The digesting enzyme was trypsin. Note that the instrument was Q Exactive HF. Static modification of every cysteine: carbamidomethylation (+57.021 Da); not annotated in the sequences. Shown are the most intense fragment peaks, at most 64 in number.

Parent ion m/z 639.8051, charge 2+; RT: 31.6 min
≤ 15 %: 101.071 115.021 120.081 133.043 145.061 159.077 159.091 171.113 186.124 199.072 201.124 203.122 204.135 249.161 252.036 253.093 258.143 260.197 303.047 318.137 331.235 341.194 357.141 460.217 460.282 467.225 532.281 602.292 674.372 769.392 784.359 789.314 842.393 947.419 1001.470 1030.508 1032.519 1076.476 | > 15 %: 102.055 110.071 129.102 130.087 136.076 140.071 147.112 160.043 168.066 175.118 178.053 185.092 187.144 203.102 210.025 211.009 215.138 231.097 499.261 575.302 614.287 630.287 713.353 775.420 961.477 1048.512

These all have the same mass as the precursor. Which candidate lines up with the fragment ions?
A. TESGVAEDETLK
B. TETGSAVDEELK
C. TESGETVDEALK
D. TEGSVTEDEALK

Candidate C, TESGETVDEALK. b and y ions with a match: 6 for A, 4 for B, 10 for C and 7 for D.

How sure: 99%
Labelled peaks: 203.10 a(2), 231.10 b(2), 129.10 y(1)-H2O, 1048.51 y(10), 102.06 imm. E, 147.11 y(1), 775.42 y(7), 130.09 y(1)-NH3, 575.30 y(5), 961.48 y(9), 331.24 y(3), 674.37 y(6), 357.14 b(4)-H2O, 260.20 y(2), 460.28 y(4), 1030.51 y(10)-H2O